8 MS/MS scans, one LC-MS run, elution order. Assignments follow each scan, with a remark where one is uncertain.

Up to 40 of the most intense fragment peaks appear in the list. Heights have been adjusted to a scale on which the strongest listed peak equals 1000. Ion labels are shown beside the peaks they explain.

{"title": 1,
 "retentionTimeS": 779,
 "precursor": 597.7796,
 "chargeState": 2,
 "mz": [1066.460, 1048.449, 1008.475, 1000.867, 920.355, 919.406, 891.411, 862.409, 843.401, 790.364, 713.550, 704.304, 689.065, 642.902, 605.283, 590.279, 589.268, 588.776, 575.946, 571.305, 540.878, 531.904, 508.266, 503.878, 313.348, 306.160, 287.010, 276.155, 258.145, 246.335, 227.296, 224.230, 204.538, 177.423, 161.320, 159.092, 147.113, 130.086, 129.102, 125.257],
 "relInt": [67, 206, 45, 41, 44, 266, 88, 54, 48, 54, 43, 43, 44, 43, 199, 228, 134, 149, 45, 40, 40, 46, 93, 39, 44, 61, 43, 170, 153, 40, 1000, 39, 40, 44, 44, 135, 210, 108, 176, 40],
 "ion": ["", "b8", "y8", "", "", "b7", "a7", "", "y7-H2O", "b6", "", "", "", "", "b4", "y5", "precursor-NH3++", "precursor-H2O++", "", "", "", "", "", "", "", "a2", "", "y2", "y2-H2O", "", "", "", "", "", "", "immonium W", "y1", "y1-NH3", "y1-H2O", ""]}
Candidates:
1) WFRN[+0.9840]GQEEK (90%)
Monoisotopic mass: 1193.5465 Da
Mass error: -1.6 ppm
Explained intensity: 55%
Order not shown by the fragments: F2-N4, G5-Q6

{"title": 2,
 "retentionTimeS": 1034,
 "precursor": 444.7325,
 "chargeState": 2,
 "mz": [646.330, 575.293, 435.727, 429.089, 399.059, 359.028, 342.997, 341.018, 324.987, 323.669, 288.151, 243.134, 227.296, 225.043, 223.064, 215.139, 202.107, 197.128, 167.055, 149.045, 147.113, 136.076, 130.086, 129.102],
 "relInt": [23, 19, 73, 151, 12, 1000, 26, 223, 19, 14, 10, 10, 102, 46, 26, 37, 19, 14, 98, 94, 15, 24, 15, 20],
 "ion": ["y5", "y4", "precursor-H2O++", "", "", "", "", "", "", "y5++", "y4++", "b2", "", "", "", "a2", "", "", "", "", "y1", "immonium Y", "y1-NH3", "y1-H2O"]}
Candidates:
1) ELAHQYK (45%)
2) something unlisted (55%)

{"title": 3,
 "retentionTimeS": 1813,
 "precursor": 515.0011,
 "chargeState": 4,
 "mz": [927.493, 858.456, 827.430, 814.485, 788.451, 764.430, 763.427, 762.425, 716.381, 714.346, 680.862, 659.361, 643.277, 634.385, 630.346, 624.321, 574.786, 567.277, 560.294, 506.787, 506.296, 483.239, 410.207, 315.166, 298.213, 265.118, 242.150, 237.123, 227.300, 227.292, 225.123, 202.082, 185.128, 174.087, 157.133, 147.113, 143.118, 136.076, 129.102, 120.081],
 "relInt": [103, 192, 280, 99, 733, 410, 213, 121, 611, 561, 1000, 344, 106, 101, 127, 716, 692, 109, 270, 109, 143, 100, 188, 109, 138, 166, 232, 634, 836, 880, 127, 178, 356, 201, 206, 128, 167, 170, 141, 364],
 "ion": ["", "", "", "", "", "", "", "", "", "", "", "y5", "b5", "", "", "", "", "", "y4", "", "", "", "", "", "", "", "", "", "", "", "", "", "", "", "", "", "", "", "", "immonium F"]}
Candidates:
1) FQEHTVDGENQIVFTHR (60%)
2) something unlisted (40%)

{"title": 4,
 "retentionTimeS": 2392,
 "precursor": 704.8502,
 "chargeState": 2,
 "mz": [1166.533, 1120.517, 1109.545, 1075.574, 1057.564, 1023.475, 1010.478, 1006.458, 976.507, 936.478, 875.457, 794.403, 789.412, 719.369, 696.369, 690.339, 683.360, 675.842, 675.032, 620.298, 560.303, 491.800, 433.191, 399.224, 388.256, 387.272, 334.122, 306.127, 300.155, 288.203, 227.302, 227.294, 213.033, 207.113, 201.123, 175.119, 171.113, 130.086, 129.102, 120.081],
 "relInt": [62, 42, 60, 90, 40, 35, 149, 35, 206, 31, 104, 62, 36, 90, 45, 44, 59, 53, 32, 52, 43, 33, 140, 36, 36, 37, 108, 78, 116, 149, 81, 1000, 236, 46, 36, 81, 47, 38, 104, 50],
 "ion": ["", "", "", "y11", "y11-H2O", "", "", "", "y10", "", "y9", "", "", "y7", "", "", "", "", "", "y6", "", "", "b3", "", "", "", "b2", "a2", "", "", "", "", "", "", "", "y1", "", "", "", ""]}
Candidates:
1) M[+15.9949]WVTGVVTQ[+0.9840]GASR (40%)
2) something unlisted (60%)

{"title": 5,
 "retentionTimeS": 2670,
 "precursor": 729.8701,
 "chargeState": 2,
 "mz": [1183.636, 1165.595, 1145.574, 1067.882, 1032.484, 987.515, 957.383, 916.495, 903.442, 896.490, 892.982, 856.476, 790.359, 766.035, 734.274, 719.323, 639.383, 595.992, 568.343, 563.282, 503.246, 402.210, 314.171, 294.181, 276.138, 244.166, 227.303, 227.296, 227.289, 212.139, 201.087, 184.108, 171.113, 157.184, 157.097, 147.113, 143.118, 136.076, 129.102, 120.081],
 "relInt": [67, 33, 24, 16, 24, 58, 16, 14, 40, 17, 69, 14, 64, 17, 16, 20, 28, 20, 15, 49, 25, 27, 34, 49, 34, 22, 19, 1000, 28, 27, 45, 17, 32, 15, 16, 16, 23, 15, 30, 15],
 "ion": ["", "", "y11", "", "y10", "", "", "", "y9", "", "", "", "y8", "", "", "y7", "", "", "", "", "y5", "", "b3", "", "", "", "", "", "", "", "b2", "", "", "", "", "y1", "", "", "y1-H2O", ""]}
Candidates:
1) AEILEIADTPSGDK (90%)
Monoisotopic mass: 1457.7250 Da
Mass error: +0.5 ppm
Explained intensity: 15%
Order not shown by the fragments: A1-E2, D8-T9, P10-D13

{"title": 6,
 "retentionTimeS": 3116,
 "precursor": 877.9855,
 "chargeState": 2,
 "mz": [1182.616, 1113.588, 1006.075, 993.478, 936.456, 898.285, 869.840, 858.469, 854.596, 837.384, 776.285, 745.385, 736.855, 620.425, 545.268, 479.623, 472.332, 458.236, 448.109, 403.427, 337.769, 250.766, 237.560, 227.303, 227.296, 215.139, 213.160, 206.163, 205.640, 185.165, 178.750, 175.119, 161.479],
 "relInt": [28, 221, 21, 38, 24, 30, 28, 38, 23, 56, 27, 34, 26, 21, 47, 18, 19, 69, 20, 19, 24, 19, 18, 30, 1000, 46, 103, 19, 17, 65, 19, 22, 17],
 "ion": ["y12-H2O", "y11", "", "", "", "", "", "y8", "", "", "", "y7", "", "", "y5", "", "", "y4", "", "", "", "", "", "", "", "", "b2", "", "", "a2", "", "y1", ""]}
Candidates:
1) IVLTQSPGTLSLSPGER (90%)
Monoisotopic mass: 1753.9574 Da
Mass error: -0.6 ppm
Explained intensity: 28%
Order not shown by the fragments: I1-V2, L3-S6, P7-T9, S11-L12, P14-E16

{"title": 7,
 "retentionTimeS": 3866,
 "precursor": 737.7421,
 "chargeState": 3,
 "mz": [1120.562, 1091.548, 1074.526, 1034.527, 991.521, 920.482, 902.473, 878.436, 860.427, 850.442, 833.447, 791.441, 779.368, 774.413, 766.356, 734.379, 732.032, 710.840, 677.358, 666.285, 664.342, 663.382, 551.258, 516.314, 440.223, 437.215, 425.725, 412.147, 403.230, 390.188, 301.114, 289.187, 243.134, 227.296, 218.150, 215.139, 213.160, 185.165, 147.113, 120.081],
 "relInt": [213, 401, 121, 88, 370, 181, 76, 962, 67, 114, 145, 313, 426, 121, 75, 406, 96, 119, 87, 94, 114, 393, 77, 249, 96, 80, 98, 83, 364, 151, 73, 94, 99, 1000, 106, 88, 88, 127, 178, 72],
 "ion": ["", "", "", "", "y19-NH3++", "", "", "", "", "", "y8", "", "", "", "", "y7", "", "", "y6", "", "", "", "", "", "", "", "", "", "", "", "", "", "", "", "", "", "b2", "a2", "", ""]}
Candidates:
1) VLPIDHVYGTLGIVGATTTQR (60%)
2) something unlisted (40%)

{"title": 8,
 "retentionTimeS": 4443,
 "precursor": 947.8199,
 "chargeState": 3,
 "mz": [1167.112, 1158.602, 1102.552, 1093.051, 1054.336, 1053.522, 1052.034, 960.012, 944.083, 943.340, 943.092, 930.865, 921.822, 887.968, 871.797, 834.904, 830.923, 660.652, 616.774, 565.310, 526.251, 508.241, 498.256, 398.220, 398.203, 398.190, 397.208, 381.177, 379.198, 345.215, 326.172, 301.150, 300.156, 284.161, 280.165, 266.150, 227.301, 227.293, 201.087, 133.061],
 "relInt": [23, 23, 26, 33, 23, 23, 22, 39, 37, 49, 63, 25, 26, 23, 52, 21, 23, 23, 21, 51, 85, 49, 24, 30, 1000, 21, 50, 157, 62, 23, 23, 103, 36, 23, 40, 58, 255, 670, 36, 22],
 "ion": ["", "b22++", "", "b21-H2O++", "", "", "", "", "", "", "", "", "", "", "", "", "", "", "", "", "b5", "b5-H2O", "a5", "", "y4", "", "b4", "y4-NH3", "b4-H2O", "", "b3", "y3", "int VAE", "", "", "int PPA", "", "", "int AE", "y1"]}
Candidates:
1) EPVAEPDIM[+15.9949]ATNGVVHVITNVLQPPAN (75%)
2) EPVAEP[+15.9949]DIMATNGVVHVITNVLQPPAN (10%)

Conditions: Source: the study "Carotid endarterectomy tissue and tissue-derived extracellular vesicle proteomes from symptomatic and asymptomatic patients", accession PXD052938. Sample from Homo sapiens. Carotid endarterectomy specimens from symptomatic and asymptomatic patients were dissected into the maximally diseased plaque zone and adjacent marginal zones. Extracellular vesicles were isolated from each region and profiled by label-free proteomics alongside a subset of intact tissues. The aim is to see how the plaque vesicle proteome differs by symptom status and tissue region. Tissue was pulverised and extracted in RIPA buffer. EVs were isolated by collagenase digestion, size exclusion chromatography and density gradient ultracentrifugation. Digestion used the PreOmics iST kit (Lys-C/trypsin). Label-free LC-MS/MS was run on an Orbitrap Exploris 480. Digestion enzyme: trypsin. Measured on Orbitrap Exploris 480 (HCD).